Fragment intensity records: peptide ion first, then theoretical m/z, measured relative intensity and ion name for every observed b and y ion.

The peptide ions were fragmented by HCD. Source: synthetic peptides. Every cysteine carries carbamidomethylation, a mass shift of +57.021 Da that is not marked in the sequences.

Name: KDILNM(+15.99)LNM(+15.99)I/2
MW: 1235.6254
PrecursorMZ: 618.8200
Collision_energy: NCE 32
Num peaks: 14
132.102 32 y1
244.129 61 b2
279.137 88 y2
357.213 92 b3
366.191 55 b6^2
393.180 29 y3
470.297 80 b4
479.755 22 b8^2
506.264 12 y4
584.340 37 b5
731.376 66 b6
844.460 58 b7
958.503 100 b8
1105.538 24 b9

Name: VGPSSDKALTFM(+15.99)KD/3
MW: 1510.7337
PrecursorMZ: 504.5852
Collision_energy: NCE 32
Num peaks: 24
134.045 9 y1
157.097 42 b2
262.140 46 y2
329.149 6 y5^2
341.182 1 b4
385.691 2 y6^2
409.175 26 y3
485.257 7 y8^2
542.771 6 y9^2
556.244 27 y4
586.287 31 y10^2
629.803 70 y11^2
657.291 45 y5
671.336 2 b7
678.329 36 y12^2
706.840 100 y13^2
742.373 8 b8
770.375 16 y6
841.412 12 y7
855.457 1 b9
969.507 6 y8
1084.534 2 y9
1171.566 3 y10
1258.598 3 y11

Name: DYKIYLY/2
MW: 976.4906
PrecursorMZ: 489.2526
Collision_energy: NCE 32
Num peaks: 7
182.081 100 y1
295.165 19 y2
407.193 12 b3
520.277 47 b4
683.340 57 b5
699.408 15 y5
796.424 13 b6

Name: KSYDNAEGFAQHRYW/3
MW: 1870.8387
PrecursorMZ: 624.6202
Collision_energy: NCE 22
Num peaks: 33
205.097 9 y1
216.134 5 b2
331.164 7 y4^2
368.160 7 y2
379.198 2 b3
395.193 4 y5^2
430.712 12 y6^2
433.188 4 b8^2
494.225 9 b4
504.246 5 y7^2
506.722 2 b9^2
524.262 14 y3
532.757 18 y8^2
542.241 5 b10^2
597.278 11 y9^2
608.267 2 b5
632.797 5 y10^2
661.320 26 y4
674.799 9 b12^2
679.305 5 b6
689.818 26 y11^2
747.331 11 y12^2
752.850 11 b13^2
789.379 14 y5
808.347 7 b7
828.863 30 y13^2
834.382 7 b14^2
860.416 11 y6
865.369 14 b8
872.379 100 y14^2
1012.437 7 b9
1064.506 5 y8
1083.474 4 b10

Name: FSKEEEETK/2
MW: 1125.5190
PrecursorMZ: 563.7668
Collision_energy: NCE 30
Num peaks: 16
147.113 37 y1
235.108 22 b2
248.160 74 y2
363.203 10 b3
377.203 6 y3
446.717 88 y7^2
490.233 100 y8^2
492.245 17 b4
506.246 13 y4
621.288 4 b5
635.288 26 y5
750.330 6 b6
764.331 100 y6
879.373 23 b7
892.426 63 y7
979.458 37 y8

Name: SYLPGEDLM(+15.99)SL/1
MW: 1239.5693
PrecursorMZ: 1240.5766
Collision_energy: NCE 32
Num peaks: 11
219.134 2 y2
251.103 19 b2
364.187 4 b3
366.169 12 y3
461.239 2 b4
479.253 4 y4
647.304 3 b6
762.330 7 b7
875.415 3 b8
877.397 100 y8
990.481 11 y9

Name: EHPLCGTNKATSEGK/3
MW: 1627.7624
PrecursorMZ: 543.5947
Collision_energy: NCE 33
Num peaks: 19
147.113 7 y1
204.134 24 y2
267.109 60 b2
333.177 3 y3
360.698 2 y7^2
364.162 2 b3
420.209 7 y4
496.754 2 y10^2
521.257 11 y5
576.769 25 y11^2
592.294 18 y6
633.311 13 y12^2
681.838 100 y13^2
720.389 5 y7
834.432 5 y8
935.479 3 y9
992.501 10 y10
1152.531 17 y11
1265.615 3 y12

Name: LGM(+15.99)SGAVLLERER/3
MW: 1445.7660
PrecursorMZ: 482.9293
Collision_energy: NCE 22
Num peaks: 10
171.113 10 b2
318.148 6 b3
405.180 2 b4
408.240 1 y6^2
457.775 3 y7^2
493.293 3 y8^2
521.804 20 y9^2
565.320 59 y10^2
638.838 47 y11^2
667.348 100 y12^2

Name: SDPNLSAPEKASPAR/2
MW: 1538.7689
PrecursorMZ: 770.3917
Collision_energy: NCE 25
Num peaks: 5
527.246 6 b5
669.362 100 y13^2
855.468 17 y8
926.505 6 y9
1013.537 11 y10

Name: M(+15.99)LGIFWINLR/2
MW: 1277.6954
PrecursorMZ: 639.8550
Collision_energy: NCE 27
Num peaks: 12
175.119 5 y1
261.127 47 b2
318.148 26 b3
402.246 12 y3
431.232 19 b4
515.330 22 y4
578.301 3 b5
701.409 41 y5
848.478 100 y6
961.562 23 y7
1018.583 93 y8
1131.667 4 y9

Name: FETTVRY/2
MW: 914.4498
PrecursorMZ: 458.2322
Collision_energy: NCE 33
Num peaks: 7
182.081 4 y1
277.118 23 b2
338.182 8 y2
437.251 10 y3
538.298 20 y4
639.346 100 y5
768.389 27 y6